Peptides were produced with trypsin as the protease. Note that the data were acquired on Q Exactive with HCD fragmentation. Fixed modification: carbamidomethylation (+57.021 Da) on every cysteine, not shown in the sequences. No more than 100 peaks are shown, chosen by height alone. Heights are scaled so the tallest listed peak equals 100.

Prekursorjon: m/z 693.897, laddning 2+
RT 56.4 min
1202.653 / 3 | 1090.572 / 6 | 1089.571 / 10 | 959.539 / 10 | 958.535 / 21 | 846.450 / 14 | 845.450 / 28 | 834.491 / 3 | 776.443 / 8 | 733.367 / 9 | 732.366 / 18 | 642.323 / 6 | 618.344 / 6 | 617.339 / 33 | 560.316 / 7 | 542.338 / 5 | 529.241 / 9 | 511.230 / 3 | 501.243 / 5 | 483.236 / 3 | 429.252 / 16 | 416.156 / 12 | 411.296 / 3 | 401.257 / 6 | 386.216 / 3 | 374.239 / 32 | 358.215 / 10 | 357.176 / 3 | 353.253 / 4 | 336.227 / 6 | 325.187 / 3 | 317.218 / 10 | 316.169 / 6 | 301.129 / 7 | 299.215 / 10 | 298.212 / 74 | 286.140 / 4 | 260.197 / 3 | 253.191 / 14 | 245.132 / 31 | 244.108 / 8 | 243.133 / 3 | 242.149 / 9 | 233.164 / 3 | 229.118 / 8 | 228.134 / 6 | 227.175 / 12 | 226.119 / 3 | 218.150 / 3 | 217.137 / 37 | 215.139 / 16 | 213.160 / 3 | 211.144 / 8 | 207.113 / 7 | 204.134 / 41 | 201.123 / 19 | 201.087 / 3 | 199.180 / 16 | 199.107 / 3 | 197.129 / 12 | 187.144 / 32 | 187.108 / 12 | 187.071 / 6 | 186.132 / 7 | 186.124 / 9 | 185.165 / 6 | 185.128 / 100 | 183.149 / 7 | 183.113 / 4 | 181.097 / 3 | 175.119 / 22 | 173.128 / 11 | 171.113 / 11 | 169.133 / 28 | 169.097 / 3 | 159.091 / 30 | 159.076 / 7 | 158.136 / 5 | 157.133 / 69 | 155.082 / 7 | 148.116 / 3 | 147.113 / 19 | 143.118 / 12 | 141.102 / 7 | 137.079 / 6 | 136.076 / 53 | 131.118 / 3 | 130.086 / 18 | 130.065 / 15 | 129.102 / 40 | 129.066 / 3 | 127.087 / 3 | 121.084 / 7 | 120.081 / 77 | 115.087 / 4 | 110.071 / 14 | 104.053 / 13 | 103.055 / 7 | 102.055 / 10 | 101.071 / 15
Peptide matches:
1. ALLMILDGWGIGK [high]
PTMs: none
Monoisotopic mass: 1385.7741 Da
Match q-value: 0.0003
Order not shown by the fragments: A1-L2
Peak identities: 185.128 = b2+, 298.212 = b3+, 157.133 = a2+, 204.134 = y2+, 129.102 = y1-H2O+, 217.137 = internal-LM-CO, 617.339 = y6+, 374.239 = y4+, 245.132 = internal-LM, 159.091 = W immonium, 845.450 = y8+, 958.535 = y9+, 201.123 = internal-LD-CO, 147.113 = y1+, 732.366 = y7+, 130.086 = y1-NH3+, 429.252 = b4+, 199.180 = internal-LL-CO, 846.450 = y8+ M+1, 104.053 = M immonium, 416.156 = internal-DGWG, 187.108 = y2-NH3+, 227.175 = internal-LL, 143.118 = internal-GI-CO, 171.113 = internal-GI, 358.215 = internal-LLM, 959.539 = y9+ M+1, 1089.571 = y10+, 317.218 = y3+, 299.215 = b3+ M+1, 186.124 = y2-H2O+, 733.367 = y7+ M+1, 244.108 = internal-GW, 229.118 = internal-LD, 186.132 = b2+ M+1, 301.129 = internal-GWG, 560.316 = y5+, 1090.572 = y10+ M+1, 228.134 = internal-GIG, 401.257 = a4+, 618.344 = y6+ M+1, 542.338 = b5+, 158.136 = a2+ M+1, 286.140 = internal-LDG, 1202.653 = y11+, 148.116 = y1+ M+1